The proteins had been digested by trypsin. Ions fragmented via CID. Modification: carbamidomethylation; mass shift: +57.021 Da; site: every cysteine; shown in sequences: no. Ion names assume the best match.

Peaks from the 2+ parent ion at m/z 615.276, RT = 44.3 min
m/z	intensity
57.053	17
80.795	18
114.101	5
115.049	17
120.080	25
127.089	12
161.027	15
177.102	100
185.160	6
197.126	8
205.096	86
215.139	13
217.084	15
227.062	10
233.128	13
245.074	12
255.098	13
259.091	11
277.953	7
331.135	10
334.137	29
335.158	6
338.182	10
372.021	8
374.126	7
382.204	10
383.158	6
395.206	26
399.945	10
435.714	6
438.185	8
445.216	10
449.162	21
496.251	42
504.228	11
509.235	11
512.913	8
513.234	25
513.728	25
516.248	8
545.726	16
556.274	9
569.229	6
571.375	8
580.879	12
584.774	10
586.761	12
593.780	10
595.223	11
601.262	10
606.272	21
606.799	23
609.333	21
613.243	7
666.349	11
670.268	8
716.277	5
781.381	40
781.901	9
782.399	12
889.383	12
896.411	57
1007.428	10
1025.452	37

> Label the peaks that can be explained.
y2 +YR	338.182
y3 +G	395.206
y4 +T	496.251
y5 +I	609.333
y6 +G	666.349
y7 +N(deam)	781.381
y8 +D	896.411
y9 +E	1025.452
y9++	513.234
y10++ +F	586.761
b2 +GF	205.096
b3 +E	334.137
b4 +D	449.162
y9-H2O	1007.428
y9-H2O++	504.228
b7-H2O	716.277
a2	177.102
parent-H2O++	606.272
internal IT-H2O	197.126
internal IT	215.139
internal ED	245.074
Imm-F	120.080

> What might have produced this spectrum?
* GFEDN(deam)GITGYR	almost certain, 99%

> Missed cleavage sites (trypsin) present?
No, none.

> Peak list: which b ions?
b2, b3 and b4.